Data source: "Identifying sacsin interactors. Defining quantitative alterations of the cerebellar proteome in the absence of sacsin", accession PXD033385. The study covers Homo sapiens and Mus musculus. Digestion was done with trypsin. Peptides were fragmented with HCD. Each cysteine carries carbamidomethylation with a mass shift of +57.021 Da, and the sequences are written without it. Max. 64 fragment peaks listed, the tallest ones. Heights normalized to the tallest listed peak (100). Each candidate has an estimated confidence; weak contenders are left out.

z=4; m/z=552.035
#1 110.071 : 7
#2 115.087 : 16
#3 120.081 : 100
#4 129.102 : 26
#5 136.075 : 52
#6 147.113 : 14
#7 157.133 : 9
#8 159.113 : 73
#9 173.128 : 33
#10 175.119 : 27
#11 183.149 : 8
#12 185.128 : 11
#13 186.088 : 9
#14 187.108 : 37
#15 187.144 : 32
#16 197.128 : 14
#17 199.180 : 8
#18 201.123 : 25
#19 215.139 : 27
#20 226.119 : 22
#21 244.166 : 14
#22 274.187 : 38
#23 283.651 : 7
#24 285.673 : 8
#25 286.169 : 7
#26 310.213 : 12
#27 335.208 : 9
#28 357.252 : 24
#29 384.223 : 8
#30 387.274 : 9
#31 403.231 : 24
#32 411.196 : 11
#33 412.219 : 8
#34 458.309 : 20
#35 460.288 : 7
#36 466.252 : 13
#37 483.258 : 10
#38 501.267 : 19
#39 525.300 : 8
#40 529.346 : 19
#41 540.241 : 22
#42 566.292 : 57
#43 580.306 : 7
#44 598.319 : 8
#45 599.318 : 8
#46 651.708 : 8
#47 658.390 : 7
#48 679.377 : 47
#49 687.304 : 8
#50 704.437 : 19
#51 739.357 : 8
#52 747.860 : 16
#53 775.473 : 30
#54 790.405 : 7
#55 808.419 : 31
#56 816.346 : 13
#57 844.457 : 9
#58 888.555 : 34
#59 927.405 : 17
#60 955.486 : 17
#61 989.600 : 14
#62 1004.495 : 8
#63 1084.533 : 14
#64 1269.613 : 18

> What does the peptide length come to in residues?
20 residues.

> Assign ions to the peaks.
175.119 y1 +R, 274.187 y2 +V, 403.231 y3 +E, 566.292 y4 +Y, 283.651 y4^2, 679.377 y5 +L, 808.419 y6 +E, 955.486 y7 +F, 1084.533 y8 +E, 1269.613 y10 +GQ, 747.860 y12^2 +PQ, 187.108 b2 +SV, 501.267 b6, 598.319 b7 +P, 790.405 y6-18, 739.357 y12-17^2, 483.258 b6-18, 580.306 b7-18, 159.113 a2, 173.128 LS-28 internal, 186.088 QG internal, 201.123 LS internal, 226.119 PQ internal, 411.196 PQGQ internal, 540.241 PQGQE internal, 120.081 Imm-F, 136.075 Imm-Y

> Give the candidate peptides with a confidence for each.
SVLSGGPLPQGQEFELYEVR (prob. 99%)

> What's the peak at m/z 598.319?
Identity of m/z 598.319: b7 - the first 7 residues (SVLSGGP), charge 1+.

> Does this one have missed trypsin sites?
Missed sites: 0.